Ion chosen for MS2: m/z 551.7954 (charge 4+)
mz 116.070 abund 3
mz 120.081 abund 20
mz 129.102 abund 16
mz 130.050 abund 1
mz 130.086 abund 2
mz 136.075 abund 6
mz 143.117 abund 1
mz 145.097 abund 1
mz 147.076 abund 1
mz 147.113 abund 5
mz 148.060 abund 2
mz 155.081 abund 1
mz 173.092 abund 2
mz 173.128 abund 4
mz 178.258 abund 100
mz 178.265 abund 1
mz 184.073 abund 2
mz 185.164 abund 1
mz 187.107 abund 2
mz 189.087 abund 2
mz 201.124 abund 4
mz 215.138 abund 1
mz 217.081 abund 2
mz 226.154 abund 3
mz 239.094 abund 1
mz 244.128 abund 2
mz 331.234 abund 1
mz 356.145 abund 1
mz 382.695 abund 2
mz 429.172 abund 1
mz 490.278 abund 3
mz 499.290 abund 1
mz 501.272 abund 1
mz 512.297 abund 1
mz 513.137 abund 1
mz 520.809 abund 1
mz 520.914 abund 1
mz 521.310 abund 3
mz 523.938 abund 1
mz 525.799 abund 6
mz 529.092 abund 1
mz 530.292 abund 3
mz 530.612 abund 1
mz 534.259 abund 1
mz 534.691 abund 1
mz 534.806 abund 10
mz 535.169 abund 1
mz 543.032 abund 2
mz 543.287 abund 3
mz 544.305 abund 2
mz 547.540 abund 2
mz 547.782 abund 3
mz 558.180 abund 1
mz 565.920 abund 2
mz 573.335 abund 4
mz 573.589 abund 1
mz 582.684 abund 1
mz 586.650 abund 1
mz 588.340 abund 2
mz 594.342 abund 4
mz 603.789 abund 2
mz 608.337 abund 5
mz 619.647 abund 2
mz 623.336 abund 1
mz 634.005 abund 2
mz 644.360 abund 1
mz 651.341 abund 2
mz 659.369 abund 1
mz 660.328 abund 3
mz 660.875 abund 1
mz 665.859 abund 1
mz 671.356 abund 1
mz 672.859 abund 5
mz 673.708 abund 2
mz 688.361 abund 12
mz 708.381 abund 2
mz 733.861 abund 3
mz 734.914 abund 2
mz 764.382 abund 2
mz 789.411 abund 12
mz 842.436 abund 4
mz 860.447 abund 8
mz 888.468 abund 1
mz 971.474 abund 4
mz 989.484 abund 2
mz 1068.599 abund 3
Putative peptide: KTVKGPDGLTAFEATDNQAIK
Certainty: fairly confident, 90%
Modifications: none
Molecular formula: C96H158N26O33
Monoisotopic mass: 2203.1485 Da
Intensity explained: 37%
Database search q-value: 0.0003
Protein's organism: Homo sapiens
Precursor neutral mass: 2203.152 Da
Fragment annotation:
imm. F: 120.08
y1-18: 129.10
y1-17: 130.09
y1: 147.11
y3: 331.23
internal-DNQA: 429.17
b10-18(2+): 490.28
b10(2+): 499.29
b11-18(2+): 525.80
b11(2+): 534.81
parent-17(4+): 547.54
y5: 573.34
b12(2+): 608.34
b13(2+): 672.86
y6: 688.36
b14(2+): 708.38
y7: 789.41
y8-18: 842.44
y8: 860.45
y9-18: 971.47
y9: 989.48
b11: 1068.60

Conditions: Organism: Homo sapiens. Conditions of this sample: material: brain tumor tissue; clinical group: medulloblastoma; extract: HLA class II immunoprecipitation (Tü39 and L243). The samples were not digested with a protease. Acquired on Orbitrap Fusion Lumos with HCD.